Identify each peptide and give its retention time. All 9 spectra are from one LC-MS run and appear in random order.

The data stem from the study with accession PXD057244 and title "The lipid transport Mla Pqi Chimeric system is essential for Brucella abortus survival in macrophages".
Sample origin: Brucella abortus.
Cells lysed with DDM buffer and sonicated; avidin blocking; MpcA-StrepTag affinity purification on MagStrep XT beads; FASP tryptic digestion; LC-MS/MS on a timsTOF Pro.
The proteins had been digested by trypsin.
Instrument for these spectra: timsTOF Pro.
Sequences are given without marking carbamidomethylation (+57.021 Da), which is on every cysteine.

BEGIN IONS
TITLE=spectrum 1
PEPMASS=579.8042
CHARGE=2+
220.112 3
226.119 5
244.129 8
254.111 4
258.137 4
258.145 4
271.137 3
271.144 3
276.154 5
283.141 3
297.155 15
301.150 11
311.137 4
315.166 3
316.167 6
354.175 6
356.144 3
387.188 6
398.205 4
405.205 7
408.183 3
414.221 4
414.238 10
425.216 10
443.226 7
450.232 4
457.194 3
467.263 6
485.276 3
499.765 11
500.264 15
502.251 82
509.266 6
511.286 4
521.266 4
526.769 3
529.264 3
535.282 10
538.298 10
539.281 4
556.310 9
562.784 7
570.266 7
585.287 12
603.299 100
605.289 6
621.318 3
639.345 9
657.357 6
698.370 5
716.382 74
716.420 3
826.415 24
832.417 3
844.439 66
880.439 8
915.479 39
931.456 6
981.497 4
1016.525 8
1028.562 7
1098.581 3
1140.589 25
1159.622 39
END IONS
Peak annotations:
y2	276.154
y4	502.251
y5	603.299
y6	716.382
y7	844.439
y8	915.479
y9	1016.525
b3	244.129
b4	315.166
b5	443.226
b6	556.310
b7	657.357
y2-H2O	258.145
y3-H2O	387.188
y5-H2O	585.287
y6-H2O	698.370
y9-H2O^2+	499.765
y10-H2O^2+	535.282
b3-H2O	226.119
b4-H2O	297.155
b5-H2O	425.216
b6-H2O	538.298
b6-NH3	539.281
b7-H2O	639.345
int TAQ-H2O	283.141
int TAQ	301.150
int PEE	356.144
int TAQI	414.238
int TPEE	457.194
Rank 1: AATAQITPEEK - near certain, 99%
Retention time: 14.0 min

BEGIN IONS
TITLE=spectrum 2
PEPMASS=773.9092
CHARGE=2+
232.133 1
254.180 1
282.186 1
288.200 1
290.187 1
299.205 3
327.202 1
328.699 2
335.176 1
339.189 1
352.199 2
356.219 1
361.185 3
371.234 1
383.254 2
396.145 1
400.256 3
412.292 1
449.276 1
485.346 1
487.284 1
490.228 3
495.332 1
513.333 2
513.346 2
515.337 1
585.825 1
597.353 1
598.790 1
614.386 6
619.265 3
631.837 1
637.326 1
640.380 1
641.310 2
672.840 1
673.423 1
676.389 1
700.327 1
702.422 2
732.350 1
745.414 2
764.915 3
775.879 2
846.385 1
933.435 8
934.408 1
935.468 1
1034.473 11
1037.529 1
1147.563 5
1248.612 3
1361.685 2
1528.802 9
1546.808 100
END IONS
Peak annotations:
y3	361.185
y4	490.228
y5	619.265
y6	732.350
y7	846.385
y8	933.435
y9	1034.473
y10	1147.563
y11	1248.612
y12	1361.685
b3	299.205
b4	400.256
b5	513.346
b6	614.386
y12-NH3^2+	672.840
b3-NH3	282.186
b5-H2O	495.332
b6-NH3	597.353
a5	485.346
precursor-H2O^2+	764.915
precursor	1546.808
Rank 1: GKLTLTSNLEEEGR - near certain, 99%
Retention time: 24.9 min

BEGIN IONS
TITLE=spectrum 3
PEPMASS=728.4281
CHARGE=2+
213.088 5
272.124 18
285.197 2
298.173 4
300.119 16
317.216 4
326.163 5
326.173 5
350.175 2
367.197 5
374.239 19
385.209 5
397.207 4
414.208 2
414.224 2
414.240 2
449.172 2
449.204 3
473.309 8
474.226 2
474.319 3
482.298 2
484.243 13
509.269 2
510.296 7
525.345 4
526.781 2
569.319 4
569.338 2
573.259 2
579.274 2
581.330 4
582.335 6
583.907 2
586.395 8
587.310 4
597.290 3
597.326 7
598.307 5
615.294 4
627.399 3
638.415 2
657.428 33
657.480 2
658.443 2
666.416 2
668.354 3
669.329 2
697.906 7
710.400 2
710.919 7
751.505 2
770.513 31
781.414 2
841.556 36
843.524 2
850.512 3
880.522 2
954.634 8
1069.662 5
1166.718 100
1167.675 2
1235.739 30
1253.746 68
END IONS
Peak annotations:
y3	317.216
y4	374.239
y5	473.309
y6	586.395
y7	657.428
y8	770.513
y9	841.556
y10	954.634
y11	1069.662
y12	1166.718
y13	1253.746
b6	615.294
y13-H2O	1235.739
b3-H2O	272.124
b6-H2O	597.290
b8-H2O	781.414
int PD	213.088
int SPD	300.119
int PDI	326.173
int PDIA	397.207
int PDIAL	510.296
int PDIALA	581.330
Rank 1: TTSPDIALAIVGLGK - near certain, 99%
Retention time: 44.8 min

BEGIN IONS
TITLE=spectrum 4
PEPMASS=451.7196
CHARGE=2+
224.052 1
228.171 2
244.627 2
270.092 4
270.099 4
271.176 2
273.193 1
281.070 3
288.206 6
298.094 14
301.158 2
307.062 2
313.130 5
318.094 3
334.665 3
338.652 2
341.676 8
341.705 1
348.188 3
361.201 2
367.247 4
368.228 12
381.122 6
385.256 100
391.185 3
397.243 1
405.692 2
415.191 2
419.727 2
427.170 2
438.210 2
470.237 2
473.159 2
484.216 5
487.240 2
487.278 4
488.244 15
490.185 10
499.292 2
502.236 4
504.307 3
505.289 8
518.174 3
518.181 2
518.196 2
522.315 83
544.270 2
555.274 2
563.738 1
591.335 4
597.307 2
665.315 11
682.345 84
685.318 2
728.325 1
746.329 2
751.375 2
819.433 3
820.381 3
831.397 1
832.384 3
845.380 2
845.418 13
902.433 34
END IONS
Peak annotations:
y2	288.206
y3	385.256
y4	522.315
y5	682.345
y5^2+	341.676
b3	381.122
b4	518.181
b6	728.325
y2-NH3	271.176
y3-H2O	367.247
y3-NH3	368.228
y4-H2O	504.307
y4-NH3	505.289
y5-NH3	665.315
a4	490.185
precursor	902.433
int CH-CO	270.099
int CH	298.094
Rank 1: GYCHPIR - near certain, 99%
Retention time: 9.7 min

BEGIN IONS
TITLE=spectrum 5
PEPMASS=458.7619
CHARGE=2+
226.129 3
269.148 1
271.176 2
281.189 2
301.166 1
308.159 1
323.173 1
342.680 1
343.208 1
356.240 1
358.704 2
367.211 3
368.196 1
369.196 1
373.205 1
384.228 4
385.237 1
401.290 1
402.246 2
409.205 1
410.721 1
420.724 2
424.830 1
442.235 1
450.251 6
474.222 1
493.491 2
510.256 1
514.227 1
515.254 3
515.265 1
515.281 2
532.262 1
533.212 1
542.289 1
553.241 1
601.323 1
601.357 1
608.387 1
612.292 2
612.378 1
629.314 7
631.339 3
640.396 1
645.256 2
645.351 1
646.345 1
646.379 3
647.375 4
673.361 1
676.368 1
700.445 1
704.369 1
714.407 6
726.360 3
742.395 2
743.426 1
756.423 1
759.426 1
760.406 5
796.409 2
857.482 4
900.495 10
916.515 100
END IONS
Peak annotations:
y3	402.246
y5	646.379
y6	760.406
b3	384.228
b4	515.281
b5	629.314
b6	742.395
y2-NH3	271.176
b3-NH3	367.211
b5-NH3	612.292
a3	356.240
a5	601.323
a6	714.407
precursor-NH3^2+	450.251
Rank 1: RNLMNIR - near certain, 99%
Retention time: 17.8 min

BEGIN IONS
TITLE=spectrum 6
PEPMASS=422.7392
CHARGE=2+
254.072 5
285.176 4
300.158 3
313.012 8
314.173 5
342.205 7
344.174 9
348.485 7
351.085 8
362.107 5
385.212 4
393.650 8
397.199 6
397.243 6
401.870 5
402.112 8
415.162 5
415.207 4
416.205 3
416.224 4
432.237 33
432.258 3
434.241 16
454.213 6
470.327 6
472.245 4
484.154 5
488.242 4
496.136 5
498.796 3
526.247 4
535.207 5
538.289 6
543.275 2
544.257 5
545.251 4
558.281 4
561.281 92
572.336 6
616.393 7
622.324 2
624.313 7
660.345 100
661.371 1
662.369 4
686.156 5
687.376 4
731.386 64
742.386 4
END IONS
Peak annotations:
y3	432.237
y4	561.281
y5	660.345
y6	731.386
y2-NH3	344.174
y3-NH3	415.207
y4-H2O	543.275
y4-NH3	544.257
int AVE	300.158
Rank 1: LAVEAWR - near certain, 99%
Retention time: 27.8 min

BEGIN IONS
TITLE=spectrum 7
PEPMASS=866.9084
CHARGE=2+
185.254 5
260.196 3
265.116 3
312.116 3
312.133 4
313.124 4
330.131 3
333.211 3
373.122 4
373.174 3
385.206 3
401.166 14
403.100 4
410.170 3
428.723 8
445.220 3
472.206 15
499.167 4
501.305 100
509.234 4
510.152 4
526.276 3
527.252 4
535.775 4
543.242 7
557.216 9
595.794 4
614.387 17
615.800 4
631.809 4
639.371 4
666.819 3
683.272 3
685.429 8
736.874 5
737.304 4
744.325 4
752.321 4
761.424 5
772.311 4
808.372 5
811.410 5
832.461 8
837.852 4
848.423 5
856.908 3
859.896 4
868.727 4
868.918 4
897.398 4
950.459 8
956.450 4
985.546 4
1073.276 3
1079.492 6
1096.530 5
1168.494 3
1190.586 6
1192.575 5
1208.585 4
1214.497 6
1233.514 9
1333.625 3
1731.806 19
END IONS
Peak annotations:
y2	260.196
y5	501.305
y6	614.387
y7	685.429
y8	832.461
y11	1190.586
y11^2+	595.794
y13^2+	666.819
b4	401.166
b5	472.206
b6	543.242
b8	772.311
b12-H2O	1214.497
a4	373.174
int AEE	330.131
Rank 1: AAEEAADNEM[+15.9949]ALPSGIK - near certain, 99%
Retention time: 24.2 min

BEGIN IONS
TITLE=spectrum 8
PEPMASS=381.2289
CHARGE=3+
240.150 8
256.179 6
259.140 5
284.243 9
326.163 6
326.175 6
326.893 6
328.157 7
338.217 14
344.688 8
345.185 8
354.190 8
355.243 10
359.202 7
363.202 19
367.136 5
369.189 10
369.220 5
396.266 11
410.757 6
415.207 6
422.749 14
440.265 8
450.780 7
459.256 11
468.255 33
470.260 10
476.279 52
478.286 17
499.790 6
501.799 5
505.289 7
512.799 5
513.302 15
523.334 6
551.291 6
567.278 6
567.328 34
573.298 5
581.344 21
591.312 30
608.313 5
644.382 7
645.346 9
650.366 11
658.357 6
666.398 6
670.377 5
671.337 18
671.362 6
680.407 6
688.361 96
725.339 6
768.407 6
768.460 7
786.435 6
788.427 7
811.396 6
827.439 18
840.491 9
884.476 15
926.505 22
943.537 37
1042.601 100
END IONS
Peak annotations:
y3	363.202
y4	476.279
y5	591.312
y6	688.361
y6^2+	344.688
y8	943.537
y9	1042.601
b6	666.398
y2-NH3	259.140
y3-H2O	345.185
y4-NH3	459.256
y5-H2O	573.298
y6-NH3	671.337
y7-NH3	827.439
y8-NH3	926.505
y9-H2O^2+	512.799
int VR	256.179
int PDL	326.175
int RPD	369.189
Rank 1: VVVRPDLSTR - near certain, 98%
Retention time: 19.5 min

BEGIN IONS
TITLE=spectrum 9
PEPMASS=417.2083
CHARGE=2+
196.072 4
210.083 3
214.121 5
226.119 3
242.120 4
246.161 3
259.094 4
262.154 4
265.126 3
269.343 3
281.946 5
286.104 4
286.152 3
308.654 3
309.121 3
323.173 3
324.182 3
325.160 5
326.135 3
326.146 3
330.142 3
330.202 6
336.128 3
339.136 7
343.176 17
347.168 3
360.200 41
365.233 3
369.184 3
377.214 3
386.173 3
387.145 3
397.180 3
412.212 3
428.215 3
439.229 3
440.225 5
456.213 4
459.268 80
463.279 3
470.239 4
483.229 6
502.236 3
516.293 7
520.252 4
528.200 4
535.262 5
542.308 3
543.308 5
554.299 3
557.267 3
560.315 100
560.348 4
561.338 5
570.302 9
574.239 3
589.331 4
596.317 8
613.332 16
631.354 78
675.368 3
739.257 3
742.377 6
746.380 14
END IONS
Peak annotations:
y3	360.200
y4	459.268
y5	560.315
y6	631.354
y7	746.380
y3-NH3	343.176
y5-H2O	542.308
b5-H2O	456.213
int VN	214.121
Rank 1: SDATVNAR - near certain, 99%
Retention time: 1.9 min